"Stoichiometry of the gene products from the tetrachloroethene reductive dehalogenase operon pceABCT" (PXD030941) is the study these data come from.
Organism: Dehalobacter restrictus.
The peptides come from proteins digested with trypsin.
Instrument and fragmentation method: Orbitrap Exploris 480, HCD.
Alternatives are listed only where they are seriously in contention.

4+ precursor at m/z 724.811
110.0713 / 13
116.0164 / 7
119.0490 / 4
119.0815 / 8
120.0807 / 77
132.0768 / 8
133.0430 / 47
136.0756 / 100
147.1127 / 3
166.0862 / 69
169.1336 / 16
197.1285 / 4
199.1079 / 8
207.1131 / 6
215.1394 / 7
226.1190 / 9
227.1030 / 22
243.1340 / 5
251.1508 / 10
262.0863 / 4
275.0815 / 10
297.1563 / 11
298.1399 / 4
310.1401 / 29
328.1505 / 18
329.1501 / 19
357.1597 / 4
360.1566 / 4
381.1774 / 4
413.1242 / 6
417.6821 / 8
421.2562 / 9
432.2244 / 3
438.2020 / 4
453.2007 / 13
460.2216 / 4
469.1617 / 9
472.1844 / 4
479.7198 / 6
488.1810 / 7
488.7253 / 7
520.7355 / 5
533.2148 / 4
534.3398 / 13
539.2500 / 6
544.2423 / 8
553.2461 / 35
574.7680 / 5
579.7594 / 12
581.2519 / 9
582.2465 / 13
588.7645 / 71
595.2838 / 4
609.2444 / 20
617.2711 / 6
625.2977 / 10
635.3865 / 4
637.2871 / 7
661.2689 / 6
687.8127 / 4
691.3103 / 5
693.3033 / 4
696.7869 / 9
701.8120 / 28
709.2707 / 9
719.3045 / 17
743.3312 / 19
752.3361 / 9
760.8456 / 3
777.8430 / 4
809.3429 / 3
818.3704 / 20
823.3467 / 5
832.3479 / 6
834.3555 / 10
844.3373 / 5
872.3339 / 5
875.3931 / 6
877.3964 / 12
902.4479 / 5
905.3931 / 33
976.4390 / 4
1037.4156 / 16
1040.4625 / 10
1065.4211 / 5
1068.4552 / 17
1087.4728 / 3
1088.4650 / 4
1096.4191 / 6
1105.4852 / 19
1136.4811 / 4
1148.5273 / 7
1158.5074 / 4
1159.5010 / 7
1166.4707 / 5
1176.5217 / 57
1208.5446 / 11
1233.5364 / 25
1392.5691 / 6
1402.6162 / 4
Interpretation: NC[+57.0215]GHIHVGTEAPETC[+57.0215]PVC[+57.0215]DHPQAYF
How sure: confident, 99%
Mods: carbamidomethylation on C2, carbamidomethylation on C15 and carbamidomethylation on C18; Monoisotopic mass: 2895.2163 Da; Explained intensity: 76%; Protein's organism: Dehalobacter restrictus
Labelled peaks:
110.0713 imm(H)
120.0807 imm(F)
133.0430 imm(C(cam))
136.0756 imm(Y)
166.0862 y1+
169.1336 internal PV-CO
197.1285 internal PV
199.1079 internal PE-CO
226.1190 internal PQ
227.1030 internal PE
251.1508 internal HI
262.0863 internal TC[+57.0215]
275.0815 b2+
297.1563 internal PQA
298.1399 internal EAP
310.1401 internal PET-H2O
328.1505 internal PET
329.1501 y2+
357.1597 internal C[+57.0215]PV
360.1566 b6++
413.1242 internal C[+57.0215]DH
438.2020 b8++
460.2216 internal PQAY
469.1617 b4+
472.1844 internal PVC[+57.0215]D
479.7198 b9-H2O++
488.1810 internal PETC[+57.0215]
488.7253 b9++
544.2423 b10-H2O++
553.2461 b10++
579.7594 b11-H2O++
582.2465 b5+
588.7645 b11++
609.2444 internal PVC[+57.0215]DH
617.2711 y10++
625.2977 y5+
637.2871 b12++
691.3103 a6+
693.3033 b13-NH3++
701.8120 b13++
719.3045 b6+
743.3312 b14-H2O++
752.3361 b14++
818.3704 b7+
823.3467 b15-H2O++
832.3479 b15++
875.3931 b8+
976.4390 b9+
1037.4156 y8+
1087.4728 b10-H2O+
1088.4650 b10-NH3+
1105.4852 b10+
1136.4811 y9+
1148.5273 a11+
1158.5074 b11-H2O+
1159.5010 b11-NH3+
1176.5217 b11+
1233.5364 y10+
1402.6162 b13+